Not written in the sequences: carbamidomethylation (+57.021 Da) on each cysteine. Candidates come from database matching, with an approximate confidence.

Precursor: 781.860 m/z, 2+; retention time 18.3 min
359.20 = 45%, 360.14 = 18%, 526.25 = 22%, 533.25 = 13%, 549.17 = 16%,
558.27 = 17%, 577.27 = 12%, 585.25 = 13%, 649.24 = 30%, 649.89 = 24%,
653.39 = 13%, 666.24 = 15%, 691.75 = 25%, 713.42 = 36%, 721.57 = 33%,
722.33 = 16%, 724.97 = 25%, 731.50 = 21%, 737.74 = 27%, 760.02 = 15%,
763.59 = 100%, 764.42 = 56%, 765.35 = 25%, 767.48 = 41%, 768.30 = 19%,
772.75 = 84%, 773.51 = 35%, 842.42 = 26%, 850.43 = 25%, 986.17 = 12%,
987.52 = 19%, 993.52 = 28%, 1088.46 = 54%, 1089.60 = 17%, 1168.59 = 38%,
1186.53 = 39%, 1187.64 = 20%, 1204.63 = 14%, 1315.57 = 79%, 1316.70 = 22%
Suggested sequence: SCQVTHEGSTVEKT
Reliability: 0.99
Modified residues: only the fixed ones
Formula: C62H103N19O26S
Bond coverage: 6 of 13
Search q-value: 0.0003
Precursor neutral mass: 1561.705 Da
Peptide ends: one end was not made by the enzyme
Residues whose order the peaks leave open: S1-V4, G8-S9, T10-V11, E12-T14
Peak assignments:
359.20  b3-NH3 or y3-H2O
558.27  b5-H2O
577.27  y5
713.42  b6
721.57  y7
772.75  p-H2O²⁺
842.42  b7
850.43  y8
986.17  b9
987.52  y9
1088.46  y10
1089.60  y10 13C
1168.59  b11-H2O
1186.53  b11
1315.57  y12 or b12

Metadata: Organism of origin: Homo sapiens. Recorded for this sample: method: Orbitrap Fusion Lumos, chymotrypsin digest, CID. For digestion, chymotrypsin was used. Ion dissociation was performed by CID. Fragment tolerance: 0.5 m/z.